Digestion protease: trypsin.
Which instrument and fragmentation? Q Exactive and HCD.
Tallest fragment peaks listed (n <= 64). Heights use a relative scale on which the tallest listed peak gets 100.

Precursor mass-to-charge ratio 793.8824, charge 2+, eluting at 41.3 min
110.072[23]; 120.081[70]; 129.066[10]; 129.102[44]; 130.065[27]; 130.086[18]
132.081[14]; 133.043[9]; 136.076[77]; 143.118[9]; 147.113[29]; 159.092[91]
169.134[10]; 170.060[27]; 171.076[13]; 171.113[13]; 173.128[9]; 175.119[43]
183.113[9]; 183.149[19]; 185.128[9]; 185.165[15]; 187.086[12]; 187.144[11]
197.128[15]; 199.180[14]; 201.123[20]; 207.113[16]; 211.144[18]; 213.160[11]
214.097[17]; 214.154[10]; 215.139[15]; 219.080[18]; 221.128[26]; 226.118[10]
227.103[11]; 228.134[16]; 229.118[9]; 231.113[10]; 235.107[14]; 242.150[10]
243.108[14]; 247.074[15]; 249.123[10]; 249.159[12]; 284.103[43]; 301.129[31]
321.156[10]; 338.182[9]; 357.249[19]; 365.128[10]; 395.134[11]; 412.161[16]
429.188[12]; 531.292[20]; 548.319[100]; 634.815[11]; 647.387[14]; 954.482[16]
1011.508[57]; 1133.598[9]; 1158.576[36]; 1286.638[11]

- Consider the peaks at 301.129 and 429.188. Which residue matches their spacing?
  The match is glutamine (Q): gap 128.059, residue mass 128.059.

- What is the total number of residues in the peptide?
  12 residues in total.

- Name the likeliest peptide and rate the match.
  WNQFGC[Carbamidomethyl]FVPLYR (secure)

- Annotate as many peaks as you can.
  y4 (548.32), imm W (159.09), imm Y (136.08), imm F (120.08), y8 (1011.51), y1 (175.12), b2-NH3 (284.10), y9 (1158.58), b2 (301.13), y4-NH3 (531.29), int. PL-CO (183.15), int. PL (211.14), y7 (954.48), b3-NH3 (412.16), int. VP (197.13), y5 (647.39), int. NQ (243.11), b3 (429.19), y10 (1286.64), int. VP-CO (169.13), y2-NH3 (321.16), int. FGC[Carbamidomethyl] (365.13), y2 (338.18), imm C(cam) (133.04)

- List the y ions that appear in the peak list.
  y1, y2, y4, y5, y7, y8, y9 and y10.

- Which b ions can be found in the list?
  b2 and b3.

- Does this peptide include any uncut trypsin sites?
  No missed sites.